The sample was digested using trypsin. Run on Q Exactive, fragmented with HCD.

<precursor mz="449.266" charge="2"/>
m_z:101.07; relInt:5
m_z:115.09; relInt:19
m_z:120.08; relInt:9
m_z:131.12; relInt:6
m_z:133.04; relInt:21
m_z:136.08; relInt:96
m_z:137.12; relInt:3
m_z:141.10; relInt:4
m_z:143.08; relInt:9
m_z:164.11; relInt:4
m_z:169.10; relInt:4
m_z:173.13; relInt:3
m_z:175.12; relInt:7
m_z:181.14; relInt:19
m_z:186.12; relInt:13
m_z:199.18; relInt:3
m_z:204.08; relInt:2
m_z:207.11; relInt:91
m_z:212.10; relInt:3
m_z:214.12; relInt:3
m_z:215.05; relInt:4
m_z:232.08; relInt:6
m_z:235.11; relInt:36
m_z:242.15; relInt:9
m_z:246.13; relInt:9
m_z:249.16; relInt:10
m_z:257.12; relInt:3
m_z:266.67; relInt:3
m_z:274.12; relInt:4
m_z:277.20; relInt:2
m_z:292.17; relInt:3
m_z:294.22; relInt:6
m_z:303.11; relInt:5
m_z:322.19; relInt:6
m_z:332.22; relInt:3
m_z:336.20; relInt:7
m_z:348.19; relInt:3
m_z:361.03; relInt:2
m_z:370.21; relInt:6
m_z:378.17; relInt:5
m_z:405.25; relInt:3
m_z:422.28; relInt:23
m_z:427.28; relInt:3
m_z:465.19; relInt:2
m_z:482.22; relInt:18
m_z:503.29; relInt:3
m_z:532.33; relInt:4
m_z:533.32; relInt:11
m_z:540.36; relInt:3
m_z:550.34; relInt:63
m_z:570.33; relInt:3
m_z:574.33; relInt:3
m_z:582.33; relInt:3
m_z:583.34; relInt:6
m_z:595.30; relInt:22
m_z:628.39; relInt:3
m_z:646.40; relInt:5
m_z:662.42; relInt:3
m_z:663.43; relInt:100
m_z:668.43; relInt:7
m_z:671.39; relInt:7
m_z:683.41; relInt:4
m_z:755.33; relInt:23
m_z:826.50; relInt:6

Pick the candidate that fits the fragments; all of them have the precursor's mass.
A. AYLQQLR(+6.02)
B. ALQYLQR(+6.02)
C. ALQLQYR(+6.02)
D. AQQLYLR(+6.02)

A, i.e. AYLQQLR(+6.02).

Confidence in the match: near certain, 99%
Interpreted peaks: 181.14 [y_1] | 294.22 [y_2] | 422.28 [y_3] | 550.34 [y_4] | 663.43 [y_5] | 332.22 [y_5^2] | 826.50 [y_6] | 235.11 [b_2] | 348.19 [b_3] | 164.11 [y_1-NH3] | 277.20 [y_2-NH3] | 405.25 [y_3-NH3] | 532.33 [y_4-H2O] | 533.32 [y_4-NH3] | 646.40 [y_5-NH3] | 207.11 [a_2] | 242.15 [internal LQ] | 257.12 [internal QQ] | 370.21 [internal LQQ] | 101.07 [immonium Q] | 136.08 [immonium Y]